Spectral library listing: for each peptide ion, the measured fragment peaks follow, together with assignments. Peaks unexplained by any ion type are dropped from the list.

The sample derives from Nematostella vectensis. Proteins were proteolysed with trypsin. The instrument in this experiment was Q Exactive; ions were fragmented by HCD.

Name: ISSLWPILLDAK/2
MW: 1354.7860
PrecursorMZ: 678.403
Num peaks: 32
129.102 18 y1-H2O
147.113 7 y1
159.092 54 Imm-W
173.129 25 a2
183.113 12 b2-H2O
183.149 7 int(PI-CO)
201.123 29 b2
211.144 10 int(PI)
218.150 14 y2
270.145 48 b3-H2O
272.177 6 int(LW-CO)
288.155 18 b3
300.171 10 int(LW)
324.228 12 int(PIL)
333.177 10 y3
373.244 8 a4
383.229 9 b4-H2O
385.244 4 y7++
387.203 4 int(SLW)
401.241 4 b4
437.312 6 int(PILL)
446.261 12 y4
474.234 10 int(SSLW)
478.285 5 y8++
552.342 12 int(PILLD)
559.342 15 y5
587.320 7 b5
672.428 4 y6
769.481 100 y7
955.563 33 y8
1155.675 8 y10
1242.709 6 y11
Conf.: near certain, 99%

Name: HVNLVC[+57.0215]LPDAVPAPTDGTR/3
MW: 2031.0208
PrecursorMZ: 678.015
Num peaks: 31
141.102 10 int(PA-CO)
169.097 9 int(PA)
169.133 3 int(VP-CO)
175.119 5 y1
185.092 2 int(PD-CO)
197.128 2 int(VP)
213.087 25 int(PD)
228.134 2 int(NL)
237.135 4 b2
274.123 3 int(C[+57.0215]L)
284.124 23 int(PDA)
323.661 17 y6++
326.172 3 int(LPD)
333.189 22 y3
351.177 2 b3
362.184 7 b6++
383.193 3 int(PDAV)
407.706 10 y8++
418.725 4 b7++
464.262 6 b4
549.262 4 y5
563.330 14 b5
646.315 26 y6
723.361 17 b6
808.450 4 a7
814.404 100 y8
836.443 34 b7
1048.524 5 b9
1119.560 14 b10
1196.591 3 y12
1218.629 7 b11
Conf.: near certain, 99%

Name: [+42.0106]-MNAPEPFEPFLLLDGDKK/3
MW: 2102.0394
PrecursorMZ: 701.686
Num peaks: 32
146.063 28 a1
147.113 11 y1
158.092 15 int(NA-CO)
174.058 70 b1
186.088 16 int(NA)
199.108 28 int(PE-CO)
201.123 14 int(LD-CO)
217.134 36 int(PF-CO)
227.102 36 int(PE)
229.119 9 int(LD)
245.129 35 int(PF)
249.124 4 int(FE-CO)
275.207 16 y2
277.118 8 int(FE)
288.101 100 b2
331.142 6 a3
359.137 14 b3
374.171 47 int(EPF)
447.260 14 y4
562.281 11 y5
573.329 9 y10++
600.266 12 int(PEPFE)
628.848 8 y11-H2O++
759.913 65 y13++
788.454 16 y7
815.432 8 y14-H2O++
872.956 13 y15++
901.535 7 y8
1030.574 8 y9-H2O
1145.654 65 y10
1274.718 12 y11
1518.828 18 y13
Conf.: near certain, 99%

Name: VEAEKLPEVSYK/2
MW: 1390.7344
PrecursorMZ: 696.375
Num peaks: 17
129.102 100 y1-H2O
130.087 35 y1-NH3
136.075 12 Imm-Y
147.113 74 y1
201.123 32 a2
229.119 29 b2
300.158 14 b3
310.176 9 y2
397.207 10 y3
429.198 8 b4
496.275 9 y4
646.841 14 y11++
670.377 17 b6
722.372 45 y6
835.449 18 y7
963.546 12 y8
1163.630 7 y10
Conf.: near certain, 99%